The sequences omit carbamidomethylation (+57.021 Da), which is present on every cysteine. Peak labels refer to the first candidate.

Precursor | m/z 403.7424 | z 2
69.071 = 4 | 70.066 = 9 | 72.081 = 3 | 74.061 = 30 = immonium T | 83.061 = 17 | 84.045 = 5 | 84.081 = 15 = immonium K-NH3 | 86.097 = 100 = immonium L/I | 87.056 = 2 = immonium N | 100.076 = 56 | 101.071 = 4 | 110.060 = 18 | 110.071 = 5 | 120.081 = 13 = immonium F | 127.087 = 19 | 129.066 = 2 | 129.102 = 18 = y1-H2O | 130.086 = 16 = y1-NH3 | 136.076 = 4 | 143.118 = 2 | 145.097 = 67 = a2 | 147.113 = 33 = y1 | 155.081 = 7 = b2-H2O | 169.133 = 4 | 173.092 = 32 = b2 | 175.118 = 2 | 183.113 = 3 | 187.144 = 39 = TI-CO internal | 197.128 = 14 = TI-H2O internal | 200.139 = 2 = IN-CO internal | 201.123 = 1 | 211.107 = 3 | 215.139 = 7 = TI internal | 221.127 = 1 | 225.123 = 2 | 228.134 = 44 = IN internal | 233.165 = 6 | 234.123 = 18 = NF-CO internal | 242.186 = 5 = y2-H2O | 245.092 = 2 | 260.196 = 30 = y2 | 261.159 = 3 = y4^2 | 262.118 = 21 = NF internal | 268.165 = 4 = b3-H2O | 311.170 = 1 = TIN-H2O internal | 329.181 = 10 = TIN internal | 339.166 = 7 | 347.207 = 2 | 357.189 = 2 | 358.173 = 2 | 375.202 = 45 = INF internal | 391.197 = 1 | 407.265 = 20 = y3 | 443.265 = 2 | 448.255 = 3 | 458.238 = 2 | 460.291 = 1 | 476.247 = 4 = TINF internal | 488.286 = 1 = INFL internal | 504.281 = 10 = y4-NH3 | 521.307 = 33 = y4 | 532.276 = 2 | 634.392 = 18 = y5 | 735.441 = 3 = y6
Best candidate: ATINFLK
Probability: 99%
Other contenders: none found
Modified residues: none
Mass error: +0.6 ppm
Explained intensity: 77%
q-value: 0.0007
Protein: Leucine zipper protein 2 (LUZP2, A0AC11CNN8)
Location: 110-116
Organism: Ovis aries
Order not shown by the fragments: none

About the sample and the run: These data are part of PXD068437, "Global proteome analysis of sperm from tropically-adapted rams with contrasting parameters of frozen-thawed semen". Sample organism: Ovis aries. Sample details: strain: hair sheep. Digest: trypsin. The instrument used was Q Exactive Plus.